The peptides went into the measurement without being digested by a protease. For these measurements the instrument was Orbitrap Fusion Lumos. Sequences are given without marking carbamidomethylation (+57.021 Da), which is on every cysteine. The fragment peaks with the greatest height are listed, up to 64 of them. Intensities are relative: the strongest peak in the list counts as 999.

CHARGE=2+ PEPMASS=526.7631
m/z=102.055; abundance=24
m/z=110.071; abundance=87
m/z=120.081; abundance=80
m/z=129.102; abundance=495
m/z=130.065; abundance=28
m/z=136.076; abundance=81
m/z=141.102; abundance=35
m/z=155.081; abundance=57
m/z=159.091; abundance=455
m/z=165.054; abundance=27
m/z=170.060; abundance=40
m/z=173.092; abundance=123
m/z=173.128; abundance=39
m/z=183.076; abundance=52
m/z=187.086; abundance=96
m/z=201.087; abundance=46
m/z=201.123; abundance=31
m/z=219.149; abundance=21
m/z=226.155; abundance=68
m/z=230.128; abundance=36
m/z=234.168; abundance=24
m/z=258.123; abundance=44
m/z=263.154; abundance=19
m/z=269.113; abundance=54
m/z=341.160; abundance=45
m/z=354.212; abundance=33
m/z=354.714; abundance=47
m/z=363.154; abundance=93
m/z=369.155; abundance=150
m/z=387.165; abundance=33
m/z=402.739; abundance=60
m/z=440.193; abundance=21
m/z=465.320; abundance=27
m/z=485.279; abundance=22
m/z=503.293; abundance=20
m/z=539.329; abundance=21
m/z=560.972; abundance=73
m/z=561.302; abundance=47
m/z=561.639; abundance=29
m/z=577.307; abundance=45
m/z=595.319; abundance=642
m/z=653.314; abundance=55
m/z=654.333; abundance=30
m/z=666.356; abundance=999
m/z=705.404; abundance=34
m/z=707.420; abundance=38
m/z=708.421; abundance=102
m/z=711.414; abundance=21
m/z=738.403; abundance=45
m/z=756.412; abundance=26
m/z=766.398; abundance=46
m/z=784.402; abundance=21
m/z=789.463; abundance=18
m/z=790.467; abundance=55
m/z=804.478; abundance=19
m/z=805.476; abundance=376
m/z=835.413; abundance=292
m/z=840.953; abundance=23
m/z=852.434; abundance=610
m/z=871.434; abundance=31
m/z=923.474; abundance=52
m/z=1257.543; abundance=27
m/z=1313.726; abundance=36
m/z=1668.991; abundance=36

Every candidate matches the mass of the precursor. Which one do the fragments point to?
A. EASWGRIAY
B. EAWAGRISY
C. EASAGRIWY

Chosen: B (EAWAGRISY). Counting the matched b and y ions gives 4 for A, 9 for B and 4 for C.

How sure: confident, 99%
Labelled peaks: {"102.055": "a1", "136.076": "immonium Y", "159.091": "immonium W", "173.092": "a2", "173.128": "internal IS-CO", "183.076": "b2-H2O", "201.087": "b2", "201.123": "internal IS", "230.128": "internal AW-CO", "258.123": "internal AW", "269.113": "y2", "369.155": "b3-H2O", "387.165": "b3", "440.193": "b4-H2O", "577.307": "y5-H2O", "595.319": "y5", "653.314": "b6-H2O", "666.356": "y6", "756.412": "a7", "766.398": "b7-H2O", "784.402": "b7", "835.413": "y7-NH3", "852.434": "y7", "871.434": "b8", "923.474": "y8"}